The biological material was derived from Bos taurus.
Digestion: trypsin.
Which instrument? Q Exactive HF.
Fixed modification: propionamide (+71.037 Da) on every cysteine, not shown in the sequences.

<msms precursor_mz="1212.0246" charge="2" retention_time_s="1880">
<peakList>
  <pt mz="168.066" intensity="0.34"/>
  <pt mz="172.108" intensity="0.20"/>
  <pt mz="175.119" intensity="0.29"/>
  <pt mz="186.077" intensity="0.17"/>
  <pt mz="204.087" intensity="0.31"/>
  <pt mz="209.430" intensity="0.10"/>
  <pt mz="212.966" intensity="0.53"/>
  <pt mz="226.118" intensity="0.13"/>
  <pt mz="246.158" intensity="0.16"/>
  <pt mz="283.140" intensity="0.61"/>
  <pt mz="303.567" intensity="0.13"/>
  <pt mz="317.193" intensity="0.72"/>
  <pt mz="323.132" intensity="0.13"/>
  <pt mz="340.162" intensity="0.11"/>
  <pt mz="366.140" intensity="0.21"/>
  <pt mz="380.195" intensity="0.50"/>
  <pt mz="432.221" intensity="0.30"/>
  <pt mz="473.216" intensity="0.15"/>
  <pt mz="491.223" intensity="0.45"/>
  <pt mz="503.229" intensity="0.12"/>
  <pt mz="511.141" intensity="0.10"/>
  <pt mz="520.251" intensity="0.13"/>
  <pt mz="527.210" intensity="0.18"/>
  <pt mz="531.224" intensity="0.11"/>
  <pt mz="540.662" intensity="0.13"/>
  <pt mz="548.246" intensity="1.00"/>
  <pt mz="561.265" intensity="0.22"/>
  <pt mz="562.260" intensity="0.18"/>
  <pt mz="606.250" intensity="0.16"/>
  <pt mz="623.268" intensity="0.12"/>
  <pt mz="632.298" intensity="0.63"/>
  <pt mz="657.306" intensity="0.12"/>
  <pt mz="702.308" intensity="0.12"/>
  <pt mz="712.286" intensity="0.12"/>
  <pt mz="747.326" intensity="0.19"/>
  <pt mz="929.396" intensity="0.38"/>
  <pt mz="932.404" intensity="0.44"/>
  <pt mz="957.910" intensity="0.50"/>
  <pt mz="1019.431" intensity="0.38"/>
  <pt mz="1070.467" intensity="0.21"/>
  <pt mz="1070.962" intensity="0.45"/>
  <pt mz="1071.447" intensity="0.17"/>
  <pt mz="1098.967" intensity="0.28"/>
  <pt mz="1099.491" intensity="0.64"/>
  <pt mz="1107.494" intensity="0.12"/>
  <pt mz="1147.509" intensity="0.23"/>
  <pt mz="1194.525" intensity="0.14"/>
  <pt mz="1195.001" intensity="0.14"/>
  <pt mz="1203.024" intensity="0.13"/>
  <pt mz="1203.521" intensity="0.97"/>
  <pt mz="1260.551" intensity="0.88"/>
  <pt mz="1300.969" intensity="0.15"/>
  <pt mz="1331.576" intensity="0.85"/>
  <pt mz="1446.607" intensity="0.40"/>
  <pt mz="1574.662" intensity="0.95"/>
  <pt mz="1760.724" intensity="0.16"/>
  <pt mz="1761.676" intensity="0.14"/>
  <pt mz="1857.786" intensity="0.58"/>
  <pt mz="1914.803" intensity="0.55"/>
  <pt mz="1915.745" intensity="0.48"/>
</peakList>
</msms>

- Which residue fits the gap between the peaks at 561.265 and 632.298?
  The gap amounts to 71.033; the matching residue is alanine (A) at residue mass 71.037.

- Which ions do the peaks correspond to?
  175.119 y1; 226.118 int PQ; 246.158 y2; 283.140 int GPQ; 317.193 y3; 340.162 int GPQG; 380.195 int PGPQ; 432.221 y4; 491.223 b5-H2O; 527.210 int PGEGAD; 548.246 b6-H2O; 561.265 y5; 632.298 y6; 702.308 b8-H2O; 747.326 y7; 929.396 y20^2; 932.404 y9; 957.910 y21^2; 1019.431 y10; 1070.467 y23^2; 1070.962 y23^2 iso1; 1098.967 y24^2; 1147.509 y25^2; 1203.024 precursor-H2O^2; 1203.521 y12; 1260.551 y13; 1331.576 y14; 1446.607 y15; 1574.662 y17; 1760.724 y19; 1857.786 y20; 1914.803 y21

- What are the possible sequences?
  EPGPQGPGEGADAGPSSGQDAEDAAR
Confidence: high, 99%

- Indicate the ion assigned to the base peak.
  mz=548.246; ion=b6-H2O; description=the first 6 residues (EPGPQG), charge 1+ after loss of water

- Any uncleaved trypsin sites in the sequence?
  Zero.

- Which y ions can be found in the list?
  y1, y2, y3, y4, y5, y6, y7, y9, y10, y12, y13, y14, y15, y17, y19, y20, y21, y23, y24 and y25.

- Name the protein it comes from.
  Epiplakin 1 (EPPK1, A0A3Q1LMV9), residues 2586 to 2611.